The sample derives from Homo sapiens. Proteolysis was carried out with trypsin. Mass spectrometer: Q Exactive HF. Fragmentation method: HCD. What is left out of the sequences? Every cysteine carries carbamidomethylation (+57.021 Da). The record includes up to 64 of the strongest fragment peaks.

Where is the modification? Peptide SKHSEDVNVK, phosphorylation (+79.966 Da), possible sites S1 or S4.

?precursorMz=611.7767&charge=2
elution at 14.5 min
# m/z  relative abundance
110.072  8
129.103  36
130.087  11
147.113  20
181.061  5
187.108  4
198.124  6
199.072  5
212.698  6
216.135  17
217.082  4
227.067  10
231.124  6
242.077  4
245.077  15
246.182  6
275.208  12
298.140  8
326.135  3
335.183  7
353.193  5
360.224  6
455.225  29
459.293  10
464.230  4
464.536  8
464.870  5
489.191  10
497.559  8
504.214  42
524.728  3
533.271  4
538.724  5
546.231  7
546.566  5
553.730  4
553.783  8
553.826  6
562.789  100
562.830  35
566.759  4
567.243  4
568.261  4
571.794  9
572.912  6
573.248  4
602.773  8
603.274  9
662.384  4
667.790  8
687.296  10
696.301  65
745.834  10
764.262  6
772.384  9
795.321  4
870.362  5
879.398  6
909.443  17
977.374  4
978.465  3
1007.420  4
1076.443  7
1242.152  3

Ion evidence (b2 at 216.135, y8²⁺ at 504.214 and y7 at 870.362) fits S4, not S1. The position is S4, as in SKHS[Phospho]EDVNVK.

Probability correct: 0.99
Fragment ions:
110.072: Imm-H
129.103: y1-H2O
130.087: y1-NH3
147.113: y1
198.124: b2-H2O
216.135: b2
217.082: ED-CO internal
227.067: ED-H2O internal
245.077: ED internal
246.182: y2
335.183: b3-H2O
353.193: b3
360.224: y3
455.225: y8-H3PO4²⁺
459.293: y4
489.191: b8²⁺
504.214: y8²⁺
538.724: b9²⁺
562.789: p-H3PO4²⁺
568.261: y9²⁺
602.773: p-H2O²⁺
603.274: p-H2O²⁺ M+1
764.262: b6
772.384: y7-H3PO4
870.362: y7
879.398: b8-H3PO4
909.443: y8-H3PO4
977.374: b8
978.465: b9-H3PO4
1007.420: y8
1076.443: b9